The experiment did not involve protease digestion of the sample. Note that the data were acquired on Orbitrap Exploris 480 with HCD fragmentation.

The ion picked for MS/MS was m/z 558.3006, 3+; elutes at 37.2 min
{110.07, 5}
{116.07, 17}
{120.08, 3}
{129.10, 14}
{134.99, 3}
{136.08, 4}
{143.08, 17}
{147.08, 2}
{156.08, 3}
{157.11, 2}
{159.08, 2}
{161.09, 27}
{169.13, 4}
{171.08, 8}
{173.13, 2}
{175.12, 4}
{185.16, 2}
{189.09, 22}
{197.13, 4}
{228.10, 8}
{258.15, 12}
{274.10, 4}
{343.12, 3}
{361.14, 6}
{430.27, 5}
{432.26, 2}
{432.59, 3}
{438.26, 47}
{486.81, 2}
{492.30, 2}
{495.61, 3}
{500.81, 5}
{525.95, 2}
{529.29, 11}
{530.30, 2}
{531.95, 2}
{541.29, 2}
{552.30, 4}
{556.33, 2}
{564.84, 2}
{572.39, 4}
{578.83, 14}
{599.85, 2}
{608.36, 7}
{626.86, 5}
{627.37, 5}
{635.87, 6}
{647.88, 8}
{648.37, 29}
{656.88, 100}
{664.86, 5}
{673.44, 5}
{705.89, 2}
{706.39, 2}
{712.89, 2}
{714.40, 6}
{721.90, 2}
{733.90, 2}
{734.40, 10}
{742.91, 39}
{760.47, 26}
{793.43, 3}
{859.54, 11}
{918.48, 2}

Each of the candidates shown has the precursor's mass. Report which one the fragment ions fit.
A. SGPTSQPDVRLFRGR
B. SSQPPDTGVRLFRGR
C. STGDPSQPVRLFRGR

C fits best. For the b and y ions, the match counts are 2 for A, 2 for B and 10 for C.

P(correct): 0.99
Fragment annotation: 120.08 imm. F, 157.11 y1-H2O, 159.08 internal TG, 161.09 a2, 169.13 internal PV-CO, 171.08 b2-H2O, 175.12 y1, 189.09 b2, 197.13 internal PV, 228.10 b3-H2O, 274.10 internal TGD, 343.12 b4-H2O, 361.14 b4, 492.30 y8-NH3^2, 495.61 y13^3, 500.81 y8^2, 529.29 y14^3, 552.30 parent-H2O^3, 556.33 y9-NH3^2, 564.84 y9^2, 599.85 y10-NH3^2, 608.36 y10^2, 647.88 y11-H2O^2, 648.37 y11-NH3^2, 656.88 y11^2, 705.89 y12-NH3^2, 706.39 y12-NH3^2+i, 714.40 y12^2, 733.90 y13-H2O^2, 734.40 y13-NH3^2, 742.91 y13^2, 793.43 y14^2
Looks chimeric with: SGLVSTGLKVR, charge 2, m/z 558.84; its peaks: 258.15 b3, 572.39 y5, 673.44 y6, 760.47 y7, 859.54 y8